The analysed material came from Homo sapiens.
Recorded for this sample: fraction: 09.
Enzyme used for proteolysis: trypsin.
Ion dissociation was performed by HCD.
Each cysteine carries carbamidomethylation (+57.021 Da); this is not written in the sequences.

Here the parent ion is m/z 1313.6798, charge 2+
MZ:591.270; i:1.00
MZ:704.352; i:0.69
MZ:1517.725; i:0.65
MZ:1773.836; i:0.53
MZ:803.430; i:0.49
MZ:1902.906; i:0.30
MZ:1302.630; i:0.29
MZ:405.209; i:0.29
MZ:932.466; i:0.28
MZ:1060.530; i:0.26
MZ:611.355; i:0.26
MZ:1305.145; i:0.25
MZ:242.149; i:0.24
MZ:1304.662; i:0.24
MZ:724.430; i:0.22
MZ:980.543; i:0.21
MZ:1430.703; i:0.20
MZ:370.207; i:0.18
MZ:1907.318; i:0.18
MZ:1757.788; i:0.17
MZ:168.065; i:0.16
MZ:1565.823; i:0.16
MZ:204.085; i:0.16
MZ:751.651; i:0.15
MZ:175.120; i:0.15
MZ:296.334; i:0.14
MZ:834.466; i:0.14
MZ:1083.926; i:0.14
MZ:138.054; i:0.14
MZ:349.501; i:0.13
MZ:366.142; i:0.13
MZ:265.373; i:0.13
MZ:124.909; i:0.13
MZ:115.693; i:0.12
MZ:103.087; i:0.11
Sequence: LGALQQLQQQSQELQEVLGETER via the M+1 peak - 0.90
Modified residues: none | Chemical formula: C110H185N33O41 | Calculated monoisotopic mass: 2624.3406 Da | Matched intensity: 70% | Bond coverage: 15 of 22 | Protein match: V-type proton ATPase 116 kDa subunit a 3 (TCIRG1, Q13488) | Residues: 254-276 | Protein's organism: Homo sapiens | Precursor neutral mass: 2625.345 Da (M+1 peak)
What each peak is:
175.120 y1+
405.209 y3+
591.270 y5+
704.352 y6+
803.430 y7+
932.466 y8+
1060.530 y9+
1302.630 y11+
1430.703 y12+
1517.725 y13+
1773.836 y15+
242.149 b3+
611.355 b6+
724.430 b7+
980.543 b9+
1565.823 b14+
1304.662 parent-NH3++
370.207 int(LQQ)